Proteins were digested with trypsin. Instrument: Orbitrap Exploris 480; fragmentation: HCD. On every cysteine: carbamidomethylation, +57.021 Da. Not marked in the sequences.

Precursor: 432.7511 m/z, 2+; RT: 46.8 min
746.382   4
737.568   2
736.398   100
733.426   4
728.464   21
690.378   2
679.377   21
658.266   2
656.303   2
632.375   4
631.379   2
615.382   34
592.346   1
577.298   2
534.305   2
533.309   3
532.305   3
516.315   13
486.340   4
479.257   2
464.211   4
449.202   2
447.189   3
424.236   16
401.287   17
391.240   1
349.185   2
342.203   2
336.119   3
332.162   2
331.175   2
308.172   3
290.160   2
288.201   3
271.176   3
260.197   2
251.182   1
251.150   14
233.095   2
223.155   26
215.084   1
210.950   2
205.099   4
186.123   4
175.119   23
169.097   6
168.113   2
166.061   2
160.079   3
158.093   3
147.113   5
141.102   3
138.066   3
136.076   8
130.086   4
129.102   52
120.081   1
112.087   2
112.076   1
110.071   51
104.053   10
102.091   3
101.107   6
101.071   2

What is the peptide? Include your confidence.
KGYDILR
Estimated confidence: firm, 99%

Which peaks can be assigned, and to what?
175.119 is y(1) | 288.201 is y(2) | 401.287 is y(3) | 516.315 is y(4) | 679.377 is y(5) | 736.398 is y(6) | 186.123 is b(2) | 349.185 is b(3) | 464.211 is b(4) | 577.298 is b(5) | 690.378 is b(6) | 158.093 is y(1)-NH3 | 271.176 is y(2)-NH3 | 168.113 is b(2)-H2O | 169.097 is b(2)-NH3 | 331.175 is b(3)-H2O | 332.162 is b(3)-NH3 | 447.189 is b(4)-NH3 | 101.107 is a(1) | 424.236 is parent-NH3++ | 336.119 is GYD internal | 342.203 is DIL internal | 449.202 is GYDI internal | 112.087 is imm R-NH3 | 136.076 is imm Y

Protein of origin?
ATP synthase gamma chain (atpG, Q1MAZ1, Rhizobium johnstonii), residues 124 to 130; it is shared, with other genes numbering 1.

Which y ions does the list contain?
y1, y2, y3, y4, y5 and y6.